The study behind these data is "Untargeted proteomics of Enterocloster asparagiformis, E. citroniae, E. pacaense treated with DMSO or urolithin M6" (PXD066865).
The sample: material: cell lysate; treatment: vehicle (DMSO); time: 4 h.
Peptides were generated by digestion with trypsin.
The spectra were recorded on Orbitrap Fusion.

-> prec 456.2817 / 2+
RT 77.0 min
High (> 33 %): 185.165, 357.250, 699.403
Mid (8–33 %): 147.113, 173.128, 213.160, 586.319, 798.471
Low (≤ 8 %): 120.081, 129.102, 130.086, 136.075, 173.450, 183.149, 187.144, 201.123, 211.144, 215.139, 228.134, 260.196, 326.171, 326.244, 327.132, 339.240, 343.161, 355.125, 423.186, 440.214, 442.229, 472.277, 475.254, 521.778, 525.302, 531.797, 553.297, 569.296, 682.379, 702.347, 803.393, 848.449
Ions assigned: {"129.102": "y1-18", "130.086": "y1-17", "147.113": "y1", "183.149": "internal PI-28", "185.165": "a2", "211.144": "internal PI", "213.160": "b2", "228.134": "internal LN", "260.196": "y2", "326.171": "internal DPI", "326.244": "b3", "327.132": "internal NDP", "339.240": "y3-18", "343.161": "internal LND", "357.250": "y3", "440.214": "internal LNDP", "442.229": "internal VLND", "472.277": "y4", "569.296": "y5-17", "586.319": "y5", "682.379": "y6-17", "699.403": "y6", "798.471": "y7"}
Putative IDs:
1. IVLNDPIK: 0.99
Share of listed intensity explained: 88% | Bonds covered: 7 of 7 | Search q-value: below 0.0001 | Residues the ladder does not order: none